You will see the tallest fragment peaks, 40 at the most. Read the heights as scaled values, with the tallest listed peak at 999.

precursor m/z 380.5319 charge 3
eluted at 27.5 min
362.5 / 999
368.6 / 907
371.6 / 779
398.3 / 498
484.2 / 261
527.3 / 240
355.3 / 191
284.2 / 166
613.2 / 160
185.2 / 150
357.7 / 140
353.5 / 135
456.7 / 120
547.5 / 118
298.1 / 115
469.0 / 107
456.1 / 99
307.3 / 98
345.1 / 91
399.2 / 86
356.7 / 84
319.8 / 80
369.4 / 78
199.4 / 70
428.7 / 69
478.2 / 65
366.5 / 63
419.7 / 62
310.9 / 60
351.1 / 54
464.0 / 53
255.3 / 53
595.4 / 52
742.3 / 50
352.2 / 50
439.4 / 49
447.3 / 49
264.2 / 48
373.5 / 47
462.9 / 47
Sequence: K[+8.0142]FAEEENVR[+10.0083] (prob. 99%)
Modifications: a heavy SILAC label on K1 and a heavy SILAC label on R9; Molecular formula: C36[13C]12H76N8[15N]6O17; Theoretical neutral mass: 1138.5738 Da; Precursor error: +0.1 ppm; Explained intensity: 44%; Cleavages seen: 5 of 8; Order not shown by the fragments: K1-A3, N7-V8
Interpreted peaks:
362.5 / 999 (?)
368.6 / 907 (?)
371.6 / 779 (b6 2+)
398.3 / 498 (y3)
484.2 / 261 (b4)
527.3 / 240 (y4)
355.3 / 191 (b3)
284.2 / 166 (y2 or b2)
613.2 / 160 (b5)
185.2 / 150 (y1)
357.7 / 140 (?)
353.5 / 135 (?)
456.7 / 120 (?)
547.5 / 118 (?)
298.1 / 115 (?)
469.0 / 107 (?)
456.1 / 99 (?)
307.3 / 98 (b5 2+)
345.1 / 91 (?)
399.2 / 86 (y3 isotope)
356.7 / 84 (?)
319.8 / 80 (y5-H2O 2+)
369.4 / 78 (?)
199.4 / 70 (?)
428.7 / 69 (?)
478.2 / 65 (b8 2+)
366.5 / 63 (?)
419.7 / 62 (?)
310.9 / 60 (?)
351.1 / 54 (?)
464.0 / 53 (?)
255.3 / 53 (?)
595.4 / 52 (b5-H2O)
742.3 / 50 (b6)
352.2 / 50 (?)
439.4 / 49 (?)
447.3 / 49 (?)
264.2 / 48 (y4 2+)
373.5 / 47 (?)
462.9 / 47 (?)

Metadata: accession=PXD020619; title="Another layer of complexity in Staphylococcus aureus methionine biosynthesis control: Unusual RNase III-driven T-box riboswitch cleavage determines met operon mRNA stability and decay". Source organism: Staphylococcus aureus subsp. aureus str. Newman. Protein cleavage by trypsin. Fragmentation used: CID. The fragment scans are low resolution (about ±0.5 m/z).